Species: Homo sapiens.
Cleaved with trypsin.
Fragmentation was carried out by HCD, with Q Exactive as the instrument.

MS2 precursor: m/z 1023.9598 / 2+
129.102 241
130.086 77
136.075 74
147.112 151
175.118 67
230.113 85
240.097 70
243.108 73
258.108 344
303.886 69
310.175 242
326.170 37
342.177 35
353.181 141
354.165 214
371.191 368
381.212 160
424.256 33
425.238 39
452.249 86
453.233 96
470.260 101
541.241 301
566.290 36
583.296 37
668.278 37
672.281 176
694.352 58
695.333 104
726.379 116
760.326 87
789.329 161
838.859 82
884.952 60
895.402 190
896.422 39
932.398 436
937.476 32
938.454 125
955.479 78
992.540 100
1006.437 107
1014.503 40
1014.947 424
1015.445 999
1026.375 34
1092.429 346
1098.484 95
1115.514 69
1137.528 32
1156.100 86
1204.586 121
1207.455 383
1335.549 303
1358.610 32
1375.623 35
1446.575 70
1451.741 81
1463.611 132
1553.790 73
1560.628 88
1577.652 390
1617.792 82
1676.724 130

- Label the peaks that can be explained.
  y1-H2O 129.102
y1-NH3 130.086
imm. Y 136.075
y1 147.112
a2 230.113
b2-H2O 240.097
internal NQ 243.108
b2 258.108
y2 310.175
internal VNQ 342.177
b3-H2O 353.181
b3-NH3 354.165
b3 371.191
y3 381.212
b4-H2O 452.249
b4-NH3 453.233
b4 470.260
y4 541.241
b5-H2O 566.290
y10^2 668.278
y5 672.281
b6-H2O 694.352
b6-NH3 695.333
y12^2 789.329
y13^2 838.859
y14^2 895.402
y7 932.398
b8-H2O 937.476
b8-NH3 938.454
b8 955.479
prec-H2O^2 1014.947
prec-NH3^2 1015.445
y8 1092.429
b9-NH3 1098.484
b9 1115.514
y9 1207.455
y10 1335.549
b11-NH3 1358.610
b11 1375.623
y11-NH3 1446.575
y11 1463.611
y12-NH3 1560.628
y12 1577.652
y13 1676.724

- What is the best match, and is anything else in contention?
  QELVNQKDC(+57.02)PYMC(+57.02)AYK (prob. 0.99)

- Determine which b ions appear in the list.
  b2, b3, b4, b8, b9 and b11.